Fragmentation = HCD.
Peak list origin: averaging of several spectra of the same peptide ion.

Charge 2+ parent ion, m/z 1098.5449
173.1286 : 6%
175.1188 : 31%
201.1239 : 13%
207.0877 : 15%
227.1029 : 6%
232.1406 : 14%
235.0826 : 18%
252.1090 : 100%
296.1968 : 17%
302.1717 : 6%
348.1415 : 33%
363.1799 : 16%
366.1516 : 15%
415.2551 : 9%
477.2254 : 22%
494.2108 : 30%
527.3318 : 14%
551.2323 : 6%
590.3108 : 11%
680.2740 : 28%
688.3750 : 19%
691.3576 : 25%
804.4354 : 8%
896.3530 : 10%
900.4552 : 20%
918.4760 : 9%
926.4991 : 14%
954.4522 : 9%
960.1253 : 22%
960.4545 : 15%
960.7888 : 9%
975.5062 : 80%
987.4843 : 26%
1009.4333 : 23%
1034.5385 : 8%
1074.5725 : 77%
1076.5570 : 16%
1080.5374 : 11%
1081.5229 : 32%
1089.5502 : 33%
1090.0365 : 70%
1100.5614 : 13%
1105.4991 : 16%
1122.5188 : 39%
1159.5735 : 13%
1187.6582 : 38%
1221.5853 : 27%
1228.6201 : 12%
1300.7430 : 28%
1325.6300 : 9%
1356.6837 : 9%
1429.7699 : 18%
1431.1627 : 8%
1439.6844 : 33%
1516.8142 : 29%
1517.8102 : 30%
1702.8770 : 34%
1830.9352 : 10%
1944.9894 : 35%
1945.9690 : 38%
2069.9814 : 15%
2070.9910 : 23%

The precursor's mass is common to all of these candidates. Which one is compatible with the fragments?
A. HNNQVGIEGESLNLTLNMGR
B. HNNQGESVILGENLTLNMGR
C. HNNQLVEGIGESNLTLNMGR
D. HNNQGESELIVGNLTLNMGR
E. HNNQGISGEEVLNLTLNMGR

HNNQGESELIVGNLTLNMGR (D).

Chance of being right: 0.99
Peak annotations: 175.12 y1; 232.14 y2; 363.18 y3; 477.23 y4; 590.31 y5; 691.36 y6; 804.44 y7; 918.48 y8; 975.51 y9; 1074.57 y10; 1187.66 y11; 1300.74 y12; 1429.77 y13; 1516.81 y14; 1702.88 y16; 1830.94 y17; 1944.99 y18; 252.11 b2; 366.15 b3; 494.21 b4; 551.23 b5; 680.27 b6; 896.35 b8; 1009.43 b9; 1122.52 b10; 1221.59 b11; 235.08 b2-NH3; 348.14 b3-H2O; 1105.50 b10-NH3; 1089.55 precursor-H2O++; 1090.04 precursor-NH3++; 1517.81 y14 M+1; 1945.97 y18 M+1